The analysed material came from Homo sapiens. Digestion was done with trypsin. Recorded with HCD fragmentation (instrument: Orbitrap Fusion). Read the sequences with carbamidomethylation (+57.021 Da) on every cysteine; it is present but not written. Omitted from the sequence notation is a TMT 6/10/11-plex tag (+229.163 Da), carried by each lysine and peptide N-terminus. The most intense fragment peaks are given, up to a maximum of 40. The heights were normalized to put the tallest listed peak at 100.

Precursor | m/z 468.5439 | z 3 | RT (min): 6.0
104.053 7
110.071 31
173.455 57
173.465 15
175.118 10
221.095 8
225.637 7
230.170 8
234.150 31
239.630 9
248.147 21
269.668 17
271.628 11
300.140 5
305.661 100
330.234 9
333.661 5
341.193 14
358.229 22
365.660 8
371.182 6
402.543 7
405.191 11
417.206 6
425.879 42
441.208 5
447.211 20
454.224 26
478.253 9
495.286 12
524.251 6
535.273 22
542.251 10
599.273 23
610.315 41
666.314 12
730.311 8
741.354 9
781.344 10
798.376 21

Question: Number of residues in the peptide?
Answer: 9 residues.

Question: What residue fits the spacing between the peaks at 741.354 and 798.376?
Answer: Spacing 57.022 -> glycine (G), residue mass 57.021.

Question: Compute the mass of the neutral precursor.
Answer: 1402.610 Da, from (m/z − 1.00728) × 3.

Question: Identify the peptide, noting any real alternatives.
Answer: QHDMGHM(ox)M(ox)R
Conf.: firm, 99%

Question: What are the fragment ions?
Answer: Imm-M = 104.053, Imm-H = 110.071, y1 = 175.118, whole tag = 230.170, b2^2 = 248.147, b3^2 = 305.661, a1 = 330.234, b1 = 358.229, b4^2 = 371.182, y3-64 = 405.191, prec-64^3 = 447.211, b2 = 495.286, y4-64 = 542.251, y5-64 = 599.273, b3 = 610.315, y6-64 = 730.311, b4 = 741.354, b5-17 = 781.344, b5 = 798.376

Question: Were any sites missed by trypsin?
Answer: Count: 0.

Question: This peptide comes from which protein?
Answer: Fibronectin (FN1, P02751), residues 487 to 495.